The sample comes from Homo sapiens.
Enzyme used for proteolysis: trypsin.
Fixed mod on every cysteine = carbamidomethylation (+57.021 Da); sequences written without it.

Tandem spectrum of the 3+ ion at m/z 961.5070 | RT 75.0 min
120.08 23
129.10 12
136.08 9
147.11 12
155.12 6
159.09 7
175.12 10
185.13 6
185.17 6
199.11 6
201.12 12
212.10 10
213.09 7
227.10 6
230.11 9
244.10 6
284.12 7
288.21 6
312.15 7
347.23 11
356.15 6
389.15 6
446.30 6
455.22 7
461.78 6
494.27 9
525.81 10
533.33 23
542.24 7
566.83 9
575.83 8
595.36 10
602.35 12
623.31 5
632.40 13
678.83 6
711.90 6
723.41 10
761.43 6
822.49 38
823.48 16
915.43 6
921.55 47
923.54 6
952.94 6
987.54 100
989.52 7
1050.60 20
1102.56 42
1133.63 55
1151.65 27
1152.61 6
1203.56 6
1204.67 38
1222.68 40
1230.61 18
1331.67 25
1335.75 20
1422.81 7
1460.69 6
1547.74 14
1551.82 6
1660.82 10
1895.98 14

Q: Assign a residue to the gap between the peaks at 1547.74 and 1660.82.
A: The gap amounts to 113.08; the matching residue is leucine or isoleucine (L/I) at residue mass 113.08.

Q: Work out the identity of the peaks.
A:
  147.11 y1
  347.23 y3
  446.30 y4
  533.33 y5
  632.40 y6
  761.43 y7
  987.54 y9
  494.27 y9^2+
  1102.56 y10
  1230.61 y11
  1331.67 y12
  1460.69 y13
  1547.74 y14
  1660.82 y15
  595.36 b5
  723.41 b6
  822.49 b7
  921.55 b8
  1050.60 b9
  525.81 b9^2+
  1151.65 b10
  1222.68 b11
  1335.75 b12
  1422.81 b13
  711.90 b13^2+
  1551.82 b14
  1895.98 b17
  129.10 y1-18
  175.12 b3-18^2+
  1133.63 b10-18
  1204.67 b11-18
  185.13 int. AL
  199.11 int. PE-28
  201.12 int. LS
  212.10 int. TQ-18
  213.09 int. DP
  227.10 int. PE
  230.11 int. TQ
  244.10 int. DQ
  356.15 int. PEE
  455.22 int. PEEV

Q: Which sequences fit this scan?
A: RPLIDQVVQ[Deamidated]TALSETQDPEEVSVTVK
Estimated confidence: 0.99
Competing matches: none in contention

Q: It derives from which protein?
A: Clathrin heavy chain 1 (CLTC, Q00610), residues 968 to 993.

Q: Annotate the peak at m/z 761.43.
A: Peak m/z 761.43 -> y7: the last 7 residues (EVSVTVK), charge 1+.

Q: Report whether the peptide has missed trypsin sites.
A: None present.

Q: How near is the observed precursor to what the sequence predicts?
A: Against the calculated m/z of 961.5046, the error is +2.5 ppm.